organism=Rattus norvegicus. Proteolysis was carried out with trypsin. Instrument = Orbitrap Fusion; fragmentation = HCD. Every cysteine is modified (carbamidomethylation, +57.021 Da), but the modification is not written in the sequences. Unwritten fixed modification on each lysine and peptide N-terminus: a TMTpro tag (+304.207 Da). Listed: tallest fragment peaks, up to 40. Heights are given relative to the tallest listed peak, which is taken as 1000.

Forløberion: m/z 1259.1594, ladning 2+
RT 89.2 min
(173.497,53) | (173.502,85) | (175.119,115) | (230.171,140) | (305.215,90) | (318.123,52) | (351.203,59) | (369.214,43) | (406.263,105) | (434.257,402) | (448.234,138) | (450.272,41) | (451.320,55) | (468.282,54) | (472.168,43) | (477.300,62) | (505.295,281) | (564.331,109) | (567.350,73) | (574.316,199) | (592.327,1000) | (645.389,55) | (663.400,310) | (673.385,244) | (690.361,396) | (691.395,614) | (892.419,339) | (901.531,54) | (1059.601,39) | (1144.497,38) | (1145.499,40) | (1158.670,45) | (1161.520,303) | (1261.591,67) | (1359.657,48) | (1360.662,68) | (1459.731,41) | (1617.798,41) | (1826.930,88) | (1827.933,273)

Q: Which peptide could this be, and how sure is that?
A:
1. EASVPLGTVVVPGDSDLELCR (almost certain)

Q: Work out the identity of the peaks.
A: y1 (175.119) | intact tag (305.215) | y2-NH3 (318.123) | int(PLGT) (369.214) | a1 (406.263) | b1 (434.257) | y3 (448.234) | int(PLGTV) (468.282) | int(PGDSD) (472.168) | a2 (477.300) | b2 (505.295) | a3 (564.331) | int(PLGTVV) (567.350) | b3-H2O (574.316) | b3 (592.327) | a4 (663.400) | b4-H2O (673.385) | y5 (690.361) | b4 (691.395) | y7 (892.419) | b6 (901.531) | b8 (1059.601) | y10-NH3 (1144.497) | y10-NH3 M+1 (1145.499) | b9 (1158.670) | y10 (1161.520) | y12 (1359.657) | y12 M+1 (1360.662) | y17 (1826.930)

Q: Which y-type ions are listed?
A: y1, y3, y5, y7, y10, y12 and y17.

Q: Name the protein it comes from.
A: Diacylglycerol kinase zeta (Dgkz, O08560), residues 669 to 689.